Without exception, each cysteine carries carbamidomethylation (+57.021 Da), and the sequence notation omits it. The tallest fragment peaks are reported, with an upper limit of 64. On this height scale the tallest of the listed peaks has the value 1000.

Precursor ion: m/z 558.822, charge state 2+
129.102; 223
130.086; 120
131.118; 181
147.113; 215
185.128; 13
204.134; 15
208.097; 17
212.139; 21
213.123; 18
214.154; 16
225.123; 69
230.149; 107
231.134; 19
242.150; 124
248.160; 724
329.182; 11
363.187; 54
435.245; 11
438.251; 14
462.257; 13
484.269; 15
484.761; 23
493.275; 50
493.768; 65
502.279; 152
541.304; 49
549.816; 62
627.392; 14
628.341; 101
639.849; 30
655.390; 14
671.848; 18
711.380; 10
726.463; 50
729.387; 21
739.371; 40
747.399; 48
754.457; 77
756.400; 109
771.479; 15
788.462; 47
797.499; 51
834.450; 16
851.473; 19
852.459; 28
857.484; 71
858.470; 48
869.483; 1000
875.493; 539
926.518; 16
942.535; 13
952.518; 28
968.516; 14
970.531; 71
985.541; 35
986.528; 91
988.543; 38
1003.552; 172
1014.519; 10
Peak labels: {"y(1)": 147.113, "y(2)": 248.160, "y(3)": 363.187, "y(4)": 462.257, "y(7)": 788.462, "y(8)": 875.493, "y(8) 2+": 438.251, "y(9)": 1003.552, "y(9) 2+": 502.279, "b(2)": 242.150, "b(3)": 329.182, "b(6)": 655.390, "b(7)": 754.457, "b(8)": 869.483, "b(8) 2+": 435.245, "b(9)": 970.531, "y(1)-H2O": 129.102, "y(1)-NH3": 130.086, "y(2)-H2O": 230.149, "y(2)-NH3": 231.134, "y(8)-H2O": 857.484, "y(8)-NH3": 858.470, "y(9)-H2O": 985.541, "y(9)-NH3": 986.528, "y(9)-H2O 2+": 493.275, "y(9)-NH3 2+": 493.768, "b(2)-NH3": 225.123, "b(8)-H2O": 851.473, "b(8)-NH3": 852.459, "b(9)-H2O": 952.518, "a(2)": 214.154, "a(6)": 627.392, "a(7)": 726.463, "a(9)": 942.535, "precursor-H2O 2+": 549.816}
Top hit: IQSGRLVDTK
Probability correct: 0.99
Modifications: none; Formula: C47H85N15O16; Theoretical neutral mass: 1115.6299 Da; Bond coverage: 7 of 9; Peptide ends: one end was not made by the enzyme; Order not shown by the fragments: G4-L6

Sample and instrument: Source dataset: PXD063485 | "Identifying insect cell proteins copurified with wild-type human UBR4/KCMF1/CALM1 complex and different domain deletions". The sample originates from Trichoplusia ni. Recorded for this sample: strain: High Five cells; material: purified recombinant human UBR4/KCMF1/CALM1 complex with copurified insect proteins; extract: HisTrap affinity and size-exclusion purification. Proteins were cut into peptides with trypsin. The instrument in this experiment was Orbitrap Exploris 480; ions were fragmented by HCD.